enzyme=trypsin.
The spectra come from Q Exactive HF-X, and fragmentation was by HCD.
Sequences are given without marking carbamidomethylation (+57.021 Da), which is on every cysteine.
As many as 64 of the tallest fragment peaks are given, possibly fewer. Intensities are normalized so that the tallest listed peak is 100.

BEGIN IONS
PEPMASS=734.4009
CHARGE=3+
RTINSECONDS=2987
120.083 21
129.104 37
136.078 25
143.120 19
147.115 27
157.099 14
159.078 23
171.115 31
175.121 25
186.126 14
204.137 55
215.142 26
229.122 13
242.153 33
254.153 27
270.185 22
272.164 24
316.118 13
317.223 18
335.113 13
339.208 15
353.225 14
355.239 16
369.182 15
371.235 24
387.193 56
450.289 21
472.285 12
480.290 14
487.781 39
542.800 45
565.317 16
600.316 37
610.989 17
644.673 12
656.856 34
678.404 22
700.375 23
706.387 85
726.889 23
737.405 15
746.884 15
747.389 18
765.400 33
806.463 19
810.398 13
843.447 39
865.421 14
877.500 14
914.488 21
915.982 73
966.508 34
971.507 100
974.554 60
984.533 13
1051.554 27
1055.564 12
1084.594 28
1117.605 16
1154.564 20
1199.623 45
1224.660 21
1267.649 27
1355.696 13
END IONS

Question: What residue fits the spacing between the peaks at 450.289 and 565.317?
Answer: gap=115.028; residue=aspartate (D); residue mass=115.027

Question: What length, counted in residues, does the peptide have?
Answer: The peptide has 19 residues.

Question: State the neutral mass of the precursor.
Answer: Applying (m/z − 1.00728) × 3 yields 2200.181 Da.

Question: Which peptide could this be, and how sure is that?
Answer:
- VGITPLQHMSYPAQLDFKR (99%)

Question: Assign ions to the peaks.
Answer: 915.982 (y15++) | 974.554 (y8) | 487.781 (y8++) | 129.104 (a2) | 966.508 (y16++) | 1051.554 (y18++) | 254.153 (internal-GIT-H2O) | 136.078 (imm Y) | 175.121 (y1) | 371.235 (b4) | 272.164 (internal-GIT) | 678.404 (y5) | 270.185 (b3) | 450.289 (y3) | 120.083 (imm F) | 1224.660 (y10) | 806.463 (y6) | 747.389 (y12++ 13C) | 565.317 (y4) | 746.884 (y12++) | 339.208 (internal-PLQ) | 877.500 (y7) | 353.225 (b4-H2O) | 157.099 (b2) | 1355.696 (y11) | 644.673 (y16+++)